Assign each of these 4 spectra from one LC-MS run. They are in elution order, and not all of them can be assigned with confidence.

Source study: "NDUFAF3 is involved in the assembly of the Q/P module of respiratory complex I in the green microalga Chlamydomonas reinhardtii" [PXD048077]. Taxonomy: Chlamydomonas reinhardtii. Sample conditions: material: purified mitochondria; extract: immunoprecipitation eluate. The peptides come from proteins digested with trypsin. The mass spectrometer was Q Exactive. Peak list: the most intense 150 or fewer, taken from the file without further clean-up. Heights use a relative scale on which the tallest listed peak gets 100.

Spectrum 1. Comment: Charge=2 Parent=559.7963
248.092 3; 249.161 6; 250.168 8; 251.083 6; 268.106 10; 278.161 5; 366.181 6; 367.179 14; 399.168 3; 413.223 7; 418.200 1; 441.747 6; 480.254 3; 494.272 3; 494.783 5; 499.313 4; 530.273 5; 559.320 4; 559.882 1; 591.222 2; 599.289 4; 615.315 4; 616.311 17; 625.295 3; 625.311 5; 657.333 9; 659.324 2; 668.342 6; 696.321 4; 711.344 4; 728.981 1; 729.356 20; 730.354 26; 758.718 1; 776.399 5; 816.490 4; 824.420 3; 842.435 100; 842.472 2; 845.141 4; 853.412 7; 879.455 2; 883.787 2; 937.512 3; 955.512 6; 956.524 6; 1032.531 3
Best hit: YLINH[Oxidation]VSEK
Chance of being right: 90%
Next best: none close
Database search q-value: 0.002
Source protein: ATP synthase subunit alpha (atpA, Q96550)
Taxon: Chlamydomonas reinhardtii
Interpreted peaks: 615.315 y5+, 729.356 y6+, 842.435 y7+, 955.512 y8+, 657.333 b5+, 711.344 y6-H2O+, 824.420 y7-H2O+, 937.512 y8-H2O+, 413.223 b7-H2O++, 249.161 a2+, 268.106 int. NH[Oxidation], 480.254 int. INH[Oxidation]V, 494.272 int. LINH[Oxidation], 956.524 y8+ iso1

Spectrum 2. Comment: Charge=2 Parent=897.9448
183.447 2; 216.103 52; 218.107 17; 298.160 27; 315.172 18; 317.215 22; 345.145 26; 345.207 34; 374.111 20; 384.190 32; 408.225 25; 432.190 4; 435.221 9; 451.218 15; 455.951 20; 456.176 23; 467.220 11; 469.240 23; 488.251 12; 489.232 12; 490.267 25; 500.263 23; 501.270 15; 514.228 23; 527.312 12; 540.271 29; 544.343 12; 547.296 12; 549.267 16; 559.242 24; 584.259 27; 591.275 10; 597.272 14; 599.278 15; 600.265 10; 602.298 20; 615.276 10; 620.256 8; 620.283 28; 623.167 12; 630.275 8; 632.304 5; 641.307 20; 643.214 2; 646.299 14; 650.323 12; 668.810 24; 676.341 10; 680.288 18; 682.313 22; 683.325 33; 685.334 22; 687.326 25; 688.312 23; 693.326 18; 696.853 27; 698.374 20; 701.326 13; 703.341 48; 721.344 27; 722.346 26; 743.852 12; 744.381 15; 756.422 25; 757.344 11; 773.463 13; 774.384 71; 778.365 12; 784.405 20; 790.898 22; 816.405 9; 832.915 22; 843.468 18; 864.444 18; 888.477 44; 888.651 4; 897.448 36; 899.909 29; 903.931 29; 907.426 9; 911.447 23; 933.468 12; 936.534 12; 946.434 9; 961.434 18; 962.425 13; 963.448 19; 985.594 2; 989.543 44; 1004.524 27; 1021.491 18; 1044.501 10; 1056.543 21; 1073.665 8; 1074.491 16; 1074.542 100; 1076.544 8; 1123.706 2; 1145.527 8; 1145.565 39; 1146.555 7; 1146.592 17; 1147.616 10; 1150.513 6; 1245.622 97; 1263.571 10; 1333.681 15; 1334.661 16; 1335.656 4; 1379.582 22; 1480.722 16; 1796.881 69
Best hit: SQVFSTAADN[Deamidated]QTQVGIK
Chance of being right: 95%
Next best: none close
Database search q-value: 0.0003
Source protein: Uncharacterized protein (CHLRE_09g393200v5, A0A2K3DDD4)
Taxon: Chlamydomonas reinhardtii
Interpreted peaks: 317.215 y3+, 544.343 y5+, 773.463 y7+, 888.477 y8+, 1074.542 y10+, 1145.565 y11+, 1333.681 y13+, 1480.722 y14+, 315.172 b3+, 549.267 b5+, 650.323 b6+, 721.344 b7+, 907.426 b9+, 1150.513 b11+, 1379.582 b13+, 527.312 y5-NH3+, 756.422 y7-NH3+, 1056.543 y10-H2O+, 632.304 b6-H2O+, 703.341 b7-H2O+, 774.384 b8-H2O+, 435.221 int. VFST

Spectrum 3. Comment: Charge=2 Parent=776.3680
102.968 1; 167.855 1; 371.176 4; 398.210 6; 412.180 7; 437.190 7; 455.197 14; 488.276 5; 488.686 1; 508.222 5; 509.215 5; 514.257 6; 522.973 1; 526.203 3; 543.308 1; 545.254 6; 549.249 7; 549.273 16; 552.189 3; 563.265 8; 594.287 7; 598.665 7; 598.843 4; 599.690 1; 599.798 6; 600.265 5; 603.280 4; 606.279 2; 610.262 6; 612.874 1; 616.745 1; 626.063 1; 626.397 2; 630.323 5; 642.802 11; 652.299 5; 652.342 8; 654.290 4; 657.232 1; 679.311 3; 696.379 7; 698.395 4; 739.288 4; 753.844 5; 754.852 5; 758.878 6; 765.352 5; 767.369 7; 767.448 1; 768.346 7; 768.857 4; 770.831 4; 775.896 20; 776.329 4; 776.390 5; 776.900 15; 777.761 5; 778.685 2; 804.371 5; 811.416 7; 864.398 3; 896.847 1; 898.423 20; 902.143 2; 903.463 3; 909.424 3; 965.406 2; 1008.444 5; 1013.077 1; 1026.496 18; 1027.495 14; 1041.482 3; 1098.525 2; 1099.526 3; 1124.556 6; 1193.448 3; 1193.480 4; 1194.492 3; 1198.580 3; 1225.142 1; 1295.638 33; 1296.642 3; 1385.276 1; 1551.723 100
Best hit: C[Pyro-carbamidomethyl]LPTAQSDHAEIAR
Chance of being right: 75%
Next best: none close
Interpreted peaks: 488.276 y4+, 696.379 y6+, 811.416 y7+, 898.423 y8+, 1026.496 y9+, 549.273 y10++, 1198.580 y11+, 599.798 y11++, 1295.638 y12+, 455.197 b4+, 654.290 b6+, 1193.480 b11+, 437.190 b4-H2O+, 508.222 b5-H2O+, 488.686 b9-NH3++, 767.369 parent-H2O++, 1551.723 parent+, 600.265 int. PTAQSD, 1027.495 y9+ iso1, 1194.492 b11+ iso1, 1296.642 y12+ iso1

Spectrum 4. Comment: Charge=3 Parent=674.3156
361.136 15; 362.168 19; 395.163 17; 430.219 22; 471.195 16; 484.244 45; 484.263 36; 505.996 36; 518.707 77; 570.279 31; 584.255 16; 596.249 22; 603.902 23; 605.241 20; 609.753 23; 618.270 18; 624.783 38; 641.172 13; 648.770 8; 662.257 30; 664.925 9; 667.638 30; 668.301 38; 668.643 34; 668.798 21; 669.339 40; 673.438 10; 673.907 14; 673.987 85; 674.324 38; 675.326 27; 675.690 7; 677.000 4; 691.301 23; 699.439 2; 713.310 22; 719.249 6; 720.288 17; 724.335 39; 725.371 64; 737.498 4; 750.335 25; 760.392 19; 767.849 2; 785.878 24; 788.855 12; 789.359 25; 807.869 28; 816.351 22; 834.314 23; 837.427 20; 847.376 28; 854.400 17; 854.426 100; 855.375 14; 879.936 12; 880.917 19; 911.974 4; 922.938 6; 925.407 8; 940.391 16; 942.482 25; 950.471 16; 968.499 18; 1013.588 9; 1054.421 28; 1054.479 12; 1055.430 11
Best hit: ELTTEIDNNIEQISSYK plus an aluminium ion in place of three protons (+23.958 Da), site not determined
Chance of being right: 40%
Next best: none close
Interpreted peaks: 484.244 y4+, 725.371 y6+, 854.426 y7+, 484.263 y8++, 724.335 y12++, 788.855 y13++, 940.391 b8+, 1054.421 b9+, 950.471 y8-NH3+, 880.917 y15-H2O++, 669.339 b6-H2O+, 668.301 parent-H2O+++, 1055.430 b9+ iso1